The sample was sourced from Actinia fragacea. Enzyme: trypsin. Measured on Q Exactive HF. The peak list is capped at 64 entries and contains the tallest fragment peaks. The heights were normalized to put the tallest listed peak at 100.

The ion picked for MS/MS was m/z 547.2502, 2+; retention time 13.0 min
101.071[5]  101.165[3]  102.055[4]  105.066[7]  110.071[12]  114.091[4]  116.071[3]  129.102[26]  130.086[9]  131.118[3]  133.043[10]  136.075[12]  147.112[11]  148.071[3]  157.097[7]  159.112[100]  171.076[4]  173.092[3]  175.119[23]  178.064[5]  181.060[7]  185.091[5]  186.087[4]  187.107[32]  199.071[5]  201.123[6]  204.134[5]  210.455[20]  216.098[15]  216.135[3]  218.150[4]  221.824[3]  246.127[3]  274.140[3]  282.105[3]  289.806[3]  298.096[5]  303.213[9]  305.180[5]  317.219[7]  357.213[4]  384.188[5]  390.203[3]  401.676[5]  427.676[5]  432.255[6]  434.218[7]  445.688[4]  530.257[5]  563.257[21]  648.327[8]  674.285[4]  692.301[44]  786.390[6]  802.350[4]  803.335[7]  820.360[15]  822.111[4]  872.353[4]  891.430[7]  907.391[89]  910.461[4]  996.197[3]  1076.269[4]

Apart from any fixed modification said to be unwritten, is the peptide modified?
Yes, it has carbamidomethylation on C7.

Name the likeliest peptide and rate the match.
SVSQEEC(+57.02)VR (99%)

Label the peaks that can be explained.
y1 = 175.119; y3 = 434.218; y4 = 563.257; y5 = 692.301; y6 = 820.360; y7 = 907.391; b2 = 187.107; b3 = 274.140; y5-H2O = 674.285; y6-H2O = 802.350; y6-NH3 = 803.335; y6-H2O²⁺ = 401.676; y7-NH3²⁺ = 445.688; b4-H2O = 384.188; a2 = 159.112; int. SQ = 216.098; Q immonium = 101.071; E immonium = 102.055; C(cam) immonium = 133.043